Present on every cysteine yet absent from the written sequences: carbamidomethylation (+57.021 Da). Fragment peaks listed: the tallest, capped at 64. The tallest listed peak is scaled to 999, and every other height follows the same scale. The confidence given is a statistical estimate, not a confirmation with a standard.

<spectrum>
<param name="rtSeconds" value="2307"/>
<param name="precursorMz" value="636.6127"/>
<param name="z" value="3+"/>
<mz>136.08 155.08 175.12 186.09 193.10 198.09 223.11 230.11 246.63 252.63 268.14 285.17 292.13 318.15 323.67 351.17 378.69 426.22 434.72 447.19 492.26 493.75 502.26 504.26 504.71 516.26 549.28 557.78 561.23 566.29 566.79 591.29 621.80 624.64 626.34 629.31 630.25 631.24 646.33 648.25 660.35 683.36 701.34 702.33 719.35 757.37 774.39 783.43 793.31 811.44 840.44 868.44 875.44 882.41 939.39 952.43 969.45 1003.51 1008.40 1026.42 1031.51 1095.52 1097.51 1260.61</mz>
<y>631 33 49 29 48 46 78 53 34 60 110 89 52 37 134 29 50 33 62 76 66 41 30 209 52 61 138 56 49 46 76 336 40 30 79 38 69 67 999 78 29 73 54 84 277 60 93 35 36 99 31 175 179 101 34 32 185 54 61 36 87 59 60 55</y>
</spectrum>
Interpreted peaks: 175.12 (y1 +R) | 504.26 (y4 +PTM) | 252.63 (y4²⁺) | 591.29 (y5 +S) | 719.35 (y6 +Q) | 882.41 (y7 +Y) | 969.45 (y8 +S) | 1097.51 (y9 +Q) | 155.08 (b2 +PG) | 318.15 (b3 +Y) | 447.19 (b4 +E) | 561.23 (b5 +N) | 939.39 (b8 +SYQ) | 1026.42 (b9 +S) | 701.34 (y6-H2O) | 702.33 (y6-NH3) | 351.17 (y6-H2O²⁺) | 952.43 (y8-NH3) | 630.25 (b6-H2O) | 631.24 (b6-NH3) | 793.31 (b7-H2O) | 1008.40 (b9-H2O) | 292.13 (internal YQ) | 136.08 (immonium Y)
Candidate sequences:
- PGYENSYQSYQSPTMR 99%
Modifications: none
Elemental formula: C82H118N22O29S
Monoisotopic mass: 1906.8156 Da
Residues the ladder does not order: P1-G2, S6-Y7, P13-M15

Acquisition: Biological source: Homo sapiens. Peptides were generated by digestion with trypsin. These are HCD spectra.